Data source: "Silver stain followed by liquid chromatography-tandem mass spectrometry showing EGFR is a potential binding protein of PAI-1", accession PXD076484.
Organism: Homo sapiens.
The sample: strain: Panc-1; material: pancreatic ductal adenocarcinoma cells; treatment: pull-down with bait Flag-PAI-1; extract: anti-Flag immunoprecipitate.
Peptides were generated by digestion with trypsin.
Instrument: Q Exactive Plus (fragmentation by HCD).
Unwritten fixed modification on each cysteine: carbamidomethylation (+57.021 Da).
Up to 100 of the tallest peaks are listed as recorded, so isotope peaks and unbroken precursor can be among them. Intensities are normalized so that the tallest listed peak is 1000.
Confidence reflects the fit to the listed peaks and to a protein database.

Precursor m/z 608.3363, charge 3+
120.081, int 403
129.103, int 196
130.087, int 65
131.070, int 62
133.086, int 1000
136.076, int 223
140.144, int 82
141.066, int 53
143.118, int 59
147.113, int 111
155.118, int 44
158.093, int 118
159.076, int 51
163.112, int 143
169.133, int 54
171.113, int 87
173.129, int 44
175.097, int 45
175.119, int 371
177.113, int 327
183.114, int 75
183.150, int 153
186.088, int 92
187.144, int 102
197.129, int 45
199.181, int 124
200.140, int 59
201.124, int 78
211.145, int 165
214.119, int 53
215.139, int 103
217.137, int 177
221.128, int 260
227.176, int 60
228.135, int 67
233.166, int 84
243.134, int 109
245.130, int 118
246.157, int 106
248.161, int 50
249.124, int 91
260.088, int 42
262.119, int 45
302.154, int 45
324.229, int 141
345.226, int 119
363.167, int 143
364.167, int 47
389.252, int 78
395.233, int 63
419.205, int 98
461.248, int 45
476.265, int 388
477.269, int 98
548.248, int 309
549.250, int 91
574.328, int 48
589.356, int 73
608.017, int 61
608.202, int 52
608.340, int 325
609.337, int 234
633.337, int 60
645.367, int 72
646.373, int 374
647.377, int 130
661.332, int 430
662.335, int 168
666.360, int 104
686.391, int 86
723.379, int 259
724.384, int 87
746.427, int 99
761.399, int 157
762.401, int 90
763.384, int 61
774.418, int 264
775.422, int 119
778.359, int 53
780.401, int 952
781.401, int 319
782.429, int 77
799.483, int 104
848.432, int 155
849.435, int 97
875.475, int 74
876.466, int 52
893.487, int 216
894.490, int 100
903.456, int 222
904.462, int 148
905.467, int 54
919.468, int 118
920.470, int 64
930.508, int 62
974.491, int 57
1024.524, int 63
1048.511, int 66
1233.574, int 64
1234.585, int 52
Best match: TFNLPLLMLGGGGYTIR (confident, 99%)
Elemental formula: C84H135N21O22S
Calculated monoisotopic mass: 1821.9811 Da
Error: +3.3 ppm
Share of listed intensity explained: 34%
Species: Homo sapiens
Identified fragments: y1 = 175.12 | y3 = 389.25 | y6 = 666.36 | y7 = 723.38 | y8 = 780.40 | y9 = 893.49 | y10 = 1024.52 | b2 = 249.12 | b3 = 363.17 | b6 = 686.39 | b8 = 930.51 | y1-NH3 = 158.09 | y9-H2O = 875.48 | y9-NH3 = 876.47 | a2 = 221.13 | p^3 = 608.34 | internal-LGG = 228.14 | internal-MLG = 302.15 | internal-LPL = 324.23 | imm(F) = 120.08 | imm(Y) = 136.08 | b3 iso1 = 364.17 | y7 iso1 = 724.38 | y8 iso1 = 781.40 | y9 iso1 = 894.49
Likely also present: RFDEILEASDGIMVAR (3+, m/z 607.98): y2 = 246.16 | y3 = 345.23 | b3 = 419.21 | y4 = 476.27 | b4 = 548.25 | y6 = 646.37 | b5 = 661.33 | y7 = 761.40 | b6 = 774.42 | y8 = 848.43 | b7 = 903.46 | y9 = 919.47 | b8 = 974.49 | y10 = 1048.51 | b11 = 1233.57